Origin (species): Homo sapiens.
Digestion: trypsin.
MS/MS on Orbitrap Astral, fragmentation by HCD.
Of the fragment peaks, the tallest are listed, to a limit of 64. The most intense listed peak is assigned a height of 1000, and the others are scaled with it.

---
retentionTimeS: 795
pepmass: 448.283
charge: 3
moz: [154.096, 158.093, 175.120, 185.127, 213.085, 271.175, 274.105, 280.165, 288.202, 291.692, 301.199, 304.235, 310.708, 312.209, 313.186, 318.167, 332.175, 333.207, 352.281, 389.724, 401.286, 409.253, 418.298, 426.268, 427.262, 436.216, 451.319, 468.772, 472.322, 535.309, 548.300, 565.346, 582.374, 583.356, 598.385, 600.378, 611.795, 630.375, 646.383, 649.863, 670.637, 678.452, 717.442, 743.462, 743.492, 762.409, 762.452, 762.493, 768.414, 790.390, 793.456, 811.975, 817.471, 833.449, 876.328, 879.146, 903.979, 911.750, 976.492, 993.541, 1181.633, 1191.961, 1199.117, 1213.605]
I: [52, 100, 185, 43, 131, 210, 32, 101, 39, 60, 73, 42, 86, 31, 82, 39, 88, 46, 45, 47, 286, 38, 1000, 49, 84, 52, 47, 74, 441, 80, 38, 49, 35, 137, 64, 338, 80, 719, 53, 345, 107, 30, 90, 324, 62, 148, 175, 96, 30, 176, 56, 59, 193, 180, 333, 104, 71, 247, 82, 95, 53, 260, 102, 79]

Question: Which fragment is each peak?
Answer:
mz,ion
158.09,y1-NH3
175.12,y1
185.13,AI internal
213.09,PD internal
271.18,y2-NH3
288.20,y2
313.19,LQA internal
401.29,y3
418.30,b1
426.27,LQAI internal
472.32,y4
583.36,y5-NH3
600.38,y5
630.38,b3
743.46,b4

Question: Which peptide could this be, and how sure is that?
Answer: (tmtpro)-LPDLQAILR - 99%

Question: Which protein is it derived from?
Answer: NCK-interacting protein with SH3 domain (NCKIPSD, Q9NZQ3), residues 680 to 688.

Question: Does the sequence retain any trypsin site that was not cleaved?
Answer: Zero.

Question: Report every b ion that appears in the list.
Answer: b1, b3 and b4.